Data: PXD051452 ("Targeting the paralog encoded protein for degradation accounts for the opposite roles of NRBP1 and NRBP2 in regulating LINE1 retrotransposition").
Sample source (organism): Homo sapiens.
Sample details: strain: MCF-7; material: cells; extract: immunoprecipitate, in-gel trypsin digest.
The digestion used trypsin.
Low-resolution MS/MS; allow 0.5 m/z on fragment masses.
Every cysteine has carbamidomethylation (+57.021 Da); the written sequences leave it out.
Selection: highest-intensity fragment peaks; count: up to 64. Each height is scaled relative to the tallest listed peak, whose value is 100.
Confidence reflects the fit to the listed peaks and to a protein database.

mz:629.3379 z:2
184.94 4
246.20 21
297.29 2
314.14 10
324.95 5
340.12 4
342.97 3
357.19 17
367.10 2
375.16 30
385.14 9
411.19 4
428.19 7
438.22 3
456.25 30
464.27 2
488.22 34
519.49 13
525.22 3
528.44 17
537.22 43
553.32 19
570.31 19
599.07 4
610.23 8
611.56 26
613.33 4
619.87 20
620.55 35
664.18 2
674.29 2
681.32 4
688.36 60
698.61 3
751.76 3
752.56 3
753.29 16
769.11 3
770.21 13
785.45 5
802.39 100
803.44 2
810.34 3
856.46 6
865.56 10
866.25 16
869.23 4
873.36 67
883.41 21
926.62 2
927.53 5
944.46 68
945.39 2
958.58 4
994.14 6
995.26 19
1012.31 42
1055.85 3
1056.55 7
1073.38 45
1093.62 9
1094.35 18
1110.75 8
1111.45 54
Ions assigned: 246.20 -> y(2); 375.16 -> y(3); 488.22 -> y(4); 688.36 -> y(6); 802.39 -> y(7); 873.36 -> y(8); 944.46 -> y(9); 1073.38 -> y(10); 537.22 -> y(10) 2+; 184.94 -> b(2); 314.14 -> b(3); 385.14 -> b(4); 456.25 -> b(5); 570.31 -> b(6); 770.21 -> b(8); 883.41 -> b(9); 1012.31 -> b(10); 1111.45 -> b(11); 613.33 -> y(5)-H2O; 785.45 -> y(7)-NH3; 856.46 -> y(8)-NH3; 927.53 -> y(9)-NH3; 1056.55 -> y(10)-NH3; 528.44 -> y(10)-H2O 2+; 367.10 -> b(4)-H2O; 438.22 -> b(5)-H2O; 553.32 -> b(6)-NH3; 610.23 -> b(7)-NH3; 753.29 -> b(8)-NH3; 428.19 -> a(5); 357.19 -> a(4) or y(3)-H2O; 620.55 -> p-H2O 2+; 803.44 -> y(7) isotope; 945.39 -> y(9) isotope
Likeliest peptide: ALEAANGE[Methyl]LEVK
Confidence in the match: 90%
Close rivals: none close
Chemical formula: C54H92N14O20 | Monoisotopic mass: 1256.6612 Da | Intensity explained: 80% | Bond coverage: 9 of 11 | Source protein: Keratin, type I cytoskeletal 19 (KRT19, P08727) | Location: 100-111 | Neutral mass: 1256.661 Da